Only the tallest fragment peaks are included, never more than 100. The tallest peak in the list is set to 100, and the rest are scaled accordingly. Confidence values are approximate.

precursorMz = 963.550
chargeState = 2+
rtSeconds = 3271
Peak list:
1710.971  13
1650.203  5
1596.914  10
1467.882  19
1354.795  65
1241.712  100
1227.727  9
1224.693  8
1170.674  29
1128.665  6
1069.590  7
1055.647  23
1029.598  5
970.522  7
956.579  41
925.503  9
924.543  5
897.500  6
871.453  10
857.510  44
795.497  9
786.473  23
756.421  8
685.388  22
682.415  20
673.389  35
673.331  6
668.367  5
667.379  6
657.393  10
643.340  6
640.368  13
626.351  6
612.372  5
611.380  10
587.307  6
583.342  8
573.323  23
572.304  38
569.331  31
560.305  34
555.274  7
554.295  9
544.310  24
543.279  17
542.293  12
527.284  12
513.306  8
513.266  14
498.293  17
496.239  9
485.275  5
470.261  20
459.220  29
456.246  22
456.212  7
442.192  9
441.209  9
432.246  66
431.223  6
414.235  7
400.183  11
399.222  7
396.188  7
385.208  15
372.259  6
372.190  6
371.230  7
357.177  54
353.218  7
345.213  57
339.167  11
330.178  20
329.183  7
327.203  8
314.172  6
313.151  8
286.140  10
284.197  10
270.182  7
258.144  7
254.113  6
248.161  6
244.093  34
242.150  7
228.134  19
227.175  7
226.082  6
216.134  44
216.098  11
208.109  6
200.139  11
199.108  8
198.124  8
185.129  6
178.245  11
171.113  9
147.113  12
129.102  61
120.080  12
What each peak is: 147.113 is y1 +K, 248.161 is y2 +T, 345.213 is y3 +P, 432.246 is y4 +S, 560.305 is y5 +Q, 673.389 is y6 +L, 786.473 is y7 +L, 857.510 is y8 +A, 956.579 is y9 +V, 1055.647 is y10 +V, 1170.674 is y11 +D, 1241.712 is y12 +A, 1354.795 is y13 +I, 1467.882 is y14 +L, 1596.914 is y15 +E, 1710.971 is y16 +N, 216.134 is b2 +SK, 330.178 is b3 +N, 459.220 is b4 +E, 572.304 is b5 +L, 685.388 is b6 +I, 756.421 is b7 +A, 871.453 is b8 +D, 970.522 is b9 +V, 1069.590 is b10 +V, 129.102 is y1-H2O, 327.203 is y3-H2O, 414.235 is y4-H2O, 542.293 is y5-H2O, 543.279 is y5-NH3, 1224.693 is y12-NH3, 198.124 is b2-H2O, 199.108 is b2-NH3, 313.151 is b3-NH3, 441.209 is b4-H2O, 442.192 is b4-NH3, 554.295 is b5-H2O, 555.274 is b5-NH3, 667.379 is b6-H2O, 668.367 is b6-NH3, 431.223 is a4, 544.310 is a5, 657.393 is a6, 171.113 is int VA, 185.129 is int IA, 216.098 is int QS, 226.082 is int NE-H2O, 227.175 is int LI, 242.150 is int LQ, 244.093 is int NE, 270.182 is int VVA, 284.197 is int VAL, 286.140 is int ADV, 314.172 is int DVV, 329.183 is int LQS, 339.167 is int NEL-H2O, 357.177 is int NEL, 372.190 is int KNE, 385.208 is int ADVV, 399.222 is int IADV, 470.261 is int NELI, 485.275 is int KNEL
Peptide call: SKNELIADVVALLQSPTK [0.99]
Mods: none
Backbone bonds with an ion: 16 of 17
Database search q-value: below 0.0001
Apparently also in the isolation window: SSAIDILVVDSVAALTPKK (2+), giving 372.259 is y3, 587.307 is b6, 1029.598 is y10, 1128.665 is y11, 1227.727 is y12

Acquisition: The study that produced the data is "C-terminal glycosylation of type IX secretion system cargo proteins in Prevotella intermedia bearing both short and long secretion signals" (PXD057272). Sample from Prevotella intermedia ATCC 25611 = DSM 20706. Conditions of this sample: strain: ATCC 25611; medium: brain-heart infusion and tryptic soy broth with hemin, vitamin K and cysteine; time: 24 h growth. Enzymatic digestion was performed using trypsin. MS/MS acquired on Orbitrap Fusion Lumos.